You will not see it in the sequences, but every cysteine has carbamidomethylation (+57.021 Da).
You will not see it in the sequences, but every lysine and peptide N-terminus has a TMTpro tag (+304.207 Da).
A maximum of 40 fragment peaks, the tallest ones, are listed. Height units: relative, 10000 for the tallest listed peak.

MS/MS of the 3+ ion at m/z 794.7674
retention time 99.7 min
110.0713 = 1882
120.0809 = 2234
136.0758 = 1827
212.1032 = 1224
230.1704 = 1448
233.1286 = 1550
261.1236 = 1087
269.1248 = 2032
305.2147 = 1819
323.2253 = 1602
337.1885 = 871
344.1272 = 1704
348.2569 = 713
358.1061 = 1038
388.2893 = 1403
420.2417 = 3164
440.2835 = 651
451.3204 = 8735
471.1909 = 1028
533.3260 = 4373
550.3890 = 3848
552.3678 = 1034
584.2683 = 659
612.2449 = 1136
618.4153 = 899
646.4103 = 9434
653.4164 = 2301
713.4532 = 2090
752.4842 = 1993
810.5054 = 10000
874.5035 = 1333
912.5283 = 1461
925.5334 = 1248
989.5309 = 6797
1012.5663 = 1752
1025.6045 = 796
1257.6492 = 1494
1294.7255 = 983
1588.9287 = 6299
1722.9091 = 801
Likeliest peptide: N(+0.98)LIPMDPNGLSDPYVK
Chance of being right: 99%
Alternative assignments: none close
Elemental formula: C95[13C]14H174N20[15N]4O32S
Precursor mass error: +0.2 ppm
Intensity explained: 71%
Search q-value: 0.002
Neutral mass: 2381.280 Da
Residues the ladder does not order: P4-M5, P7-G9
Peaks accounted for: y(4) at 810.5054, b(3) at 646.4103, y(1) at 451.3204, b(6) at 989.5309, b(2) at 533.3260, y(2) at 550.3890, b(1) at 420.2417, y(3) at 713.4532, PNG internal at 269.1248, Y immonium at 136.0758, whole tag at 305.2147, y(6) at 1012.5663, PMD internal at 344.1272, PY-28 internal at 233.1286, b(9) at 1257.6492, b(5) at 874.5035, y(5) at 925.5334, PN internal at 212.1032, PMDPNG internal at 612.2449, PY internal at 261.1236, a(3) at 618.4153, PNGLSD internal at 584.2683

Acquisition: The sample material stems from Rattus norvegicus. Digestion protease: trypsin. The mass spectrometer used for acquisition was Q Exactive HF.